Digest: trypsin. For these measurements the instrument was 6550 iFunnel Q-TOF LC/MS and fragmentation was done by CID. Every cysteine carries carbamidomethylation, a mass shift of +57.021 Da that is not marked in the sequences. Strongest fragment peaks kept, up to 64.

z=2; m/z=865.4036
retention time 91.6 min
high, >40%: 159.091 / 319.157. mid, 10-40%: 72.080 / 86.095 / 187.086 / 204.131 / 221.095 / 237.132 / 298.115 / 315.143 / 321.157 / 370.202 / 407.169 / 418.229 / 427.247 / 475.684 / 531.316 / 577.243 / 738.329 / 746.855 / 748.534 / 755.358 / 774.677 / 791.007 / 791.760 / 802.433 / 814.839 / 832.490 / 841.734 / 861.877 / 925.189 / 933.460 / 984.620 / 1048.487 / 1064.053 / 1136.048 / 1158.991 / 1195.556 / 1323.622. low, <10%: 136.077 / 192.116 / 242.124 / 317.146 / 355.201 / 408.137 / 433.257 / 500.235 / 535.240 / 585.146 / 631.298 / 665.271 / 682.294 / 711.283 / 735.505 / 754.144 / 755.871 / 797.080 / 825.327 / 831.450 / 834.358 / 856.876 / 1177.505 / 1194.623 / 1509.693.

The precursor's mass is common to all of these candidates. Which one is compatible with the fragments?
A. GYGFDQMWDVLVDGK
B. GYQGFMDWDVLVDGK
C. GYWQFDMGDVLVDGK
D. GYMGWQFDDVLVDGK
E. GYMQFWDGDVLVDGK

C (GYWQFDMGDVLVDGK).

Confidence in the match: very high
What each peak is: 204.13 (y2); 319.16 (y3); 418.23 (y4); 531.32 (y5); 802.43 (y8); 933.46 (y9); 1048.49 (y10); 1195.56 (y11); 1323.62 (y12); 1509.69 (y13); 755.36 (y13++); 221.10 (b2); 407.17 (b3); 535.24 (b4); 682.29 (b5); 746.86 (y13-NH3++); 665.27 (b5-NH3); 856.88 (p-NH3++); 315.14 (internal-WQ); 72.08 (imm(V)); 86.10 (imm(L/I)); 136.08 (imm(Y)); 159.09 (imm(W))